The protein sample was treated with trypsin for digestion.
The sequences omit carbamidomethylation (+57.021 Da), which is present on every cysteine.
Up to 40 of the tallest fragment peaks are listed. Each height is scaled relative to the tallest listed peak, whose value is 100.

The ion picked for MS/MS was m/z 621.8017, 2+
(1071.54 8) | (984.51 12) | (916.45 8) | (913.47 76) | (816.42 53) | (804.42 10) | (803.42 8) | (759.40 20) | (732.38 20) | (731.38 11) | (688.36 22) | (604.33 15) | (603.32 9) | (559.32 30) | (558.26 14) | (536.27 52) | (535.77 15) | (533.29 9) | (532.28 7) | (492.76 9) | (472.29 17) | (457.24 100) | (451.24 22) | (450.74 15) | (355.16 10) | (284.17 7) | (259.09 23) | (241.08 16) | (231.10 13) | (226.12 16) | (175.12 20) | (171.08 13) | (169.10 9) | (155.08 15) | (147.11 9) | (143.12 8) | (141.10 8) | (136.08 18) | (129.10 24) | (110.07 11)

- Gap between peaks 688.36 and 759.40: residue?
  Between the peaks lies a gap of 71.04, matching alanine (A), for which the residue mass is 71.04.

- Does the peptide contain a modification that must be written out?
  No modification to report.

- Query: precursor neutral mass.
  A neutral mass of 1241.589 Da follows from (m/z − 1.00728) × 2.

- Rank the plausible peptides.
  EEAPGAESPSLR (prob. 99%)

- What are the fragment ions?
  y1 = 175.12, y4 = 472.29, y5 = 559.32, y6 = 688.36, y7 = 759.40, y8 = 816.42, y9 = 913.47, y9^2+ = 457.24, y10 = 984.51, y10^2+ = 492.76, b2 = 259.09, b2-H2O = 241.08, a2 = 231.10, internal AP-CO = 141.10, internal PG = 155.08, internal AP = 169.10, internal APG = 226.12, internal EAPG = 355.16

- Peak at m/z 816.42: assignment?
  The peak at m/z 816.42 is the ion y8, which here means the last 8 residues (GAESPSLR), charge 1+.